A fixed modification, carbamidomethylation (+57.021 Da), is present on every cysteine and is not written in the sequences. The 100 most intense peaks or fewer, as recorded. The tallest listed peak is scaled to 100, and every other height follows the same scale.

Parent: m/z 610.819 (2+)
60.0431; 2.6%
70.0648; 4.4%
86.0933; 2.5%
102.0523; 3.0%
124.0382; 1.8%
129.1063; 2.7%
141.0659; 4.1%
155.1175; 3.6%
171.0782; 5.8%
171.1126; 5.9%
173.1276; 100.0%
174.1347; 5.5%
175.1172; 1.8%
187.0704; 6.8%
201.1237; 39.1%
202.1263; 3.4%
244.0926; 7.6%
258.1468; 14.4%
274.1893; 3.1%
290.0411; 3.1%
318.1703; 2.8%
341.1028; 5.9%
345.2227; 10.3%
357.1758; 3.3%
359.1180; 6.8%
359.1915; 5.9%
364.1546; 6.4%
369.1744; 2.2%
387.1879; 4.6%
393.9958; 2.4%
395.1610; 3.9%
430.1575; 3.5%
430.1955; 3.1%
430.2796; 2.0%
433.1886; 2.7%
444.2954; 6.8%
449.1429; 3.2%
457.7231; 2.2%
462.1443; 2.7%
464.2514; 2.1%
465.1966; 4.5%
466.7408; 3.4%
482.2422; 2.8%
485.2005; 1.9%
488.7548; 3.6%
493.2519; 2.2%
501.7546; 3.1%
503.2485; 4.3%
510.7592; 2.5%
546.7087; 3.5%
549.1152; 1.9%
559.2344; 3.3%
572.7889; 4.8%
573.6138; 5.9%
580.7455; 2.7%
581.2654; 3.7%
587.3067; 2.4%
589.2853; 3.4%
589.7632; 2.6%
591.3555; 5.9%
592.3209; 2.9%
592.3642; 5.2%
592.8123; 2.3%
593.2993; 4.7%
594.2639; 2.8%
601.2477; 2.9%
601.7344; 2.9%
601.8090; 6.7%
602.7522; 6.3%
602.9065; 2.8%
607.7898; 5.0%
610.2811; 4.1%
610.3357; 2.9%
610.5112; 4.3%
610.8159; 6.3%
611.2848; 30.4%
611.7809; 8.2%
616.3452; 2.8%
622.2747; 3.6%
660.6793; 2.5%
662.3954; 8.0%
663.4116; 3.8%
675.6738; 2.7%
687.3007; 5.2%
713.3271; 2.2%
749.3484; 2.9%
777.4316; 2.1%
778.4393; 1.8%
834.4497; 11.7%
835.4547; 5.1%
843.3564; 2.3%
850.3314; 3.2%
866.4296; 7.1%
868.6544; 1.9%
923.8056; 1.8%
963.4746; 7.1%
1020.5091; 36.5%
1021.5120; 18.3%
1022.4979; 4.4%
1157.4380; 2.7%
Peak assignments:
60.0431 → imm S
171.1126 → int. IG
173.1276 → a2
175.1172 → y1
187.0704 → int. GE
201.1237 → b2
202.1263 → b2 isotope
244.0926 → int. GEG
258.1468 → b3
274.1893 → y2
345.2227 → y3
357.1758 → int. IGEG
359.1180 → int. GEGD
359.1915 → a4
369.1744 → b4-H2O
387.1879 → b4
444.2954 → y4
482.2422 → y9++
501.7546 → y10-H2O++
510.7592 → y10++
559.2344 → b6
591.3555 → y5
601.8090 → p-H2O++
610.8159 → p++
662.3954 → y6
777.4316 → y7
778.4393 → y7 isotope
834.4497 → y8
835.4547 → y8 isotope
963.4746 → y9
1020.5091 → y10
1021.5120 → y10 isotope
Sequence: SIGEGDAFVAVR
How sure: high
Molecular formula: C53H85N15O18
Calculated monoisotopic mass: 1219.6197 Da
Backbone bonds with an ion: 10 of 11
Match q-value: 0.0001
Species: Haloferax mediterranei
Observed mass: 1219.623 Da
Order not shown by the fragments: S1-I2

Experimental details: The sample was sourced from Haloferax mediterranei ATCC 33500. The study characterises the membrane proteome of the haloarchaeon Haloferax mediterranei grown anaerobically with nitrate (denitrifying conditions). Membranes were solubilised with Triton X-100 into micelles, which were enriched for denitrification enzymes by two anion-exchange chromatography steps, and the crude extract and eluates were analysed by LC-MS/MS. Experimental condition: strain: R-4 (ATCC 33500); material: membrane fraction (detergent micelles); genotype: wild type; treatment: anaerobic with 50 mM nitrate (denitrifying); time: 6 days anaerobic incubation; medium: 20% salt water with 0.5% yeast extract; extract: Triton X-100 solubilised membrane proteins; method: reversed-phase peptide LC, positive ESI QTOF, Auto MS/MS. Proteins were cut into peptides with trypsin. MS2 fragmentation method: CID.